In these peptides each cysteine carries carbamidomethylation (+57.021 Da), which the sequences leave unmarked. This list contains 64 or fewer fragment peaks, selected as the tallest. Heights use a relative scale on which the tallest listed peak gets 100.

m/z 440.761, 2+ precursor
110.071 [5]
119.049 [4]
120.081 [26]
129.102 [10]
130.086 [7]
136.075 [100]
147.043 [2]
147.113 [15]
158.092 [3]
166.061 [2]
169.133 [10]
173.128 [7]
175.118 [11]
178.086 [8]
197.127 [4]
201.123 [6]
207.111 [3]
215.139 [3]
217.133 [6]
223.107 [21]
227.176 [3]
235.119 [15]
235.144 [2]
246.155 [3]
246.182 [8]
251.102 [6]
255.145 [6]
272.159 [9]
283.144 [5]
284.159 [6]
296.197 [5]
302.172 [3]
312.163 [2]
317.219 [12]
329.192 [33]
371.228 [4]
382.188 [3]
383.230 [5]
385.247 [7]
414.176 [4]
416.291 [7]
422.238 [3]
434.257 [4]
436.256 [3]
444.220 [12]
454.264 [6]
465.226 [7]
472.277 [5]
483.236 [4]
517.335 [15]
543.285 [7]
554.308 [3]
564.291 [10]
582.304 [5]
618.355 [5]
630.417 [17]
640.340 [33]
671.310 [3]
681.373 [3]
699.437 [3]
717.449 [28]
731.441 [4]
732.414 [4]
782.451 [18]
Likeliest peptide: YSLTVAVK (almost certain, 99%)
PTMs: none; Molecular formula: C41H69N9O12; Explained intensity: 49%; Backbone bonds with an ion: 7 of 7; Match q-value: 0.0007
Marked peaks:
129.102	y1-H2O
130.086	y1-NH3
136.075	immonium Y
147.113	y1
173.128	internal SL-CO
197.127	internal LT-H2O
201.123	internal SL
215.139	internal LT
223.107	a2
246.182	y2
251.102	b2
272.159	internal TVA
284.159	internal SLT-H2O
302.172	internal SLT
317.219	y3
371.228	internal TVAV
385.247	internal LTVA
416.291	y4
517.335	y5
630.417	y6
699.437	y7-H2O
717.449	y7
Apparently also in the isolation window: PHFTVVPVDGPR (3+, m/z 440.91): y1 175.118, b2 235.119, y3 329.192, b3 382.188, y4 444.220, b4 483.236, y5 543.285, b5 582.304, y6 640.340, b6 681.373

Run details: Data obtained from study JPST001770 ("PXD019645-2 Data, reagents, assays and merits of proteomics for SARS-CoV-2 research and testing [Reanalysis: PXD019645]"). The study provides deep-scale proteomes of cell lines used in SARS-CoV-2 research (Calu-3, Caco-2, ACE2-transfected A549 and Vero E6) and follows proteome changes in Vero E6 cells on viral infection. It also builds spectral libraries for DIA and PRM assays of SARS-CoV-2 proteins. The peptides come from proteins digested with trypsin. Data were collected on Orbitrap Fusion Lumos.